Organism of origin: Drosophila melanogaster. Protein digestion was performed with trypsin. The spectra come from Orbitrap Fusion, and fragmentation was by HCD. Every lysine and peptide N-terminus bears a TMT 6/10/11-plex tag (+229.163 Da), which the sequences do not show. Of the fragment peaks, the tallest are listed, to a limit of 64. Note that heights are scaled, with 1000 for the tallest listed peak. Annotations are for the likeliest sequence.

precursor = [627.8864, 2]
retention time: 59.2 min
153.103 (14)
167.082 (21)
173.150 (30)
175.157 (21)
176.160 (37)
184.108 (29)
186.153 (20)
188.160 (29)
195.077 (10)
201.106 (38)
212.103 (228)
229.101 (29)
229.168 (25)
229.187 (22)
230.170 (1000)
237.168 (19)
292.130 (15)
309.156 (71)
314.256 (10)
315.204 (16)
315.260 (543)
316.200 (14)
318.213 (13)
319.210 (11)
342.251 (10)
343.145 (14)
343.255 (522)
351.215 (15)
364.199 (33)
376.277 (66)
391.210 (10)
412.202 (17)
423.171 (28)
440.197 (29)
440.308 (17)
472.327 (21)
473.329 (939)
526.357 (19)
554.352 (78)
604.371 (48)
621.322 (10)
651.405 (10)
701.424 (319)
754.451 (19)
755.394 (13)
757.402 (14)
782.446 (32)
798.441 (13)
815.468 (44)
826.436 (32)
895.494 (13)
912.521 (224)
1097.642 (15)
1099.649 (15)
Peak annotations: 376.28 y1, 473.33 y2, 604.37 y3, 701.42 y4, 351.22 y4^2+, 815.47 y5, 912.52 y6, 343.26 b1, 440.31 b2, 554.35 b3, 651.41 b4, 782.45 b5, 798.44 y5-NH3, 895.49 y6-NH3, 315.26 a1, 526.36 a3, 754.45 a5, 184.11 int PN-CO, 201.11 int PM-CO, 212.10 int PN, 229.10 int PM, 309.16 int PNP, 343.15 int NPM, 440.20 int PNPM, 230.17 intact tag
Possible identities:
- IPNPMPK: 99%
Chemical formula: C52[13C]8H101N11[15N]2O13S
Theoretical neutral mass: 1253.7572 Da
Error: +0.9 ppm
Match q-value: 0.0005
Neutral mass: 1253.758 Da